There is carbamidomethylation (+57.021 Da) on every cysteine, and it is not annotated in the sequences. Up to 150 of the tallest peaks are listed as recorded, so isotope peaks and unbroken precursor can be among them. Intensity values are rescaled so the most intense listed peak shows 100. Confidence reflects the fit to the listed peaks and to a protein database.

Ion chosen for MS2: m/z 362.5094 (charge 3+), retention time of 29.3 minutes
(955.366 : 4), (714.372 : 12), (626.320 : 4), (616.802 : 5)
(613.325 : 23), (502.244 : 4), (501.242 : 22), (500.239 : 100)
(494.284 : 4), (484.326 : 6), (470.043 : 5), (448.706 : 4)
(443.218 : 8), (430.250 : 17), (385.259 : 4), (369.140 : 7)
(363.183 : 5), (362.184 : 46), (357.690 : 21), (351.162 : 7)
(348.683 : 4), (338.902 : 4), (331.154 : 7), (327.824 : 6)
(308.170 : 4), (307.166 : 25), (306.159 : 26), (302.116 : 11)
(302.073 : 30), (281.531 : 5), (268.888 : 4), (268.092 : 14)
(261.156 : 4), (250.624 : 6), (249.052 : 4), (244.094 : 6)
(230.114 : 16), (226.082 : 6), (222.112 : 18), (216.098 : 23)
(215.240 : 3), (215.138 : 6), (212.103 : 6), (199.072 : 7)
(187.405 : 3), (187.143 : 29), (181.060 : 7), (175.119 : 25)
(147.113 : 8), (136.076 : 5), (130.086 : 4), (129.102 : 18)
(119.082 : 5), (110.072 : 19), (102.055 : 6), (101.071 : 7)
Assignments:
| m/z | ion |
|---|---|
| 102.055 | immonium E |
| 110.072 | immonium H |
| 175.119 | y1 |
| 187.143 | TI-28 internal |
| 212.103 | GAT-18 internal |
| 215.138 | TI internal |
| 216.098 | a2 |
| 222.112 | y3^2 |
| 226.082 | b2-18 |
| 230.114 | GAT internal |
| 244.094 | b2 |
| 250.624 | y4^2 |
| 306.159 | y2 |
| 308.170 | IGH internal |
| 348.683 | y6-18^2 |
| 357.690 | y6^2 |
| 443.218 | y3 |
| 500.239 | y4 |
| 501.242 | y4 13C |
| 502.244 | y4 13C2 |
| 613.325 | y5 |
| 714.372 | y6 |
First choice: NEGATIGHMR, probability 0.99
Calculated monoisotopic mass: 1084.5084 Da
Bonds covered: 7 of 9
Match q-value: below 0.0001
Protein match: Aluminum resistance protein (BSQ49_07695, A0A3Q8CMX5)
Location: 267-276
Organism: Liquorilactobacillus hordei
Observed mass: 1084.506 Da

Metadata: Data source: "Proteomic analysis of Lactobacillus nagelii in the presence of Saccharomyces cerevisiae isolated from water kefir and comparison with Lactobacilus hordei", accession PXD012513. Experimental condition: organism: Liquorilactobacillus hordei; strain: TMW 1.1822; material: whole culture cells; treatment: none (single culture); time: 10 hour; medium: water kefir medium. The peptides come from proteins digested with trypsin. Run on Q Exactive HF, fragmented with HCD.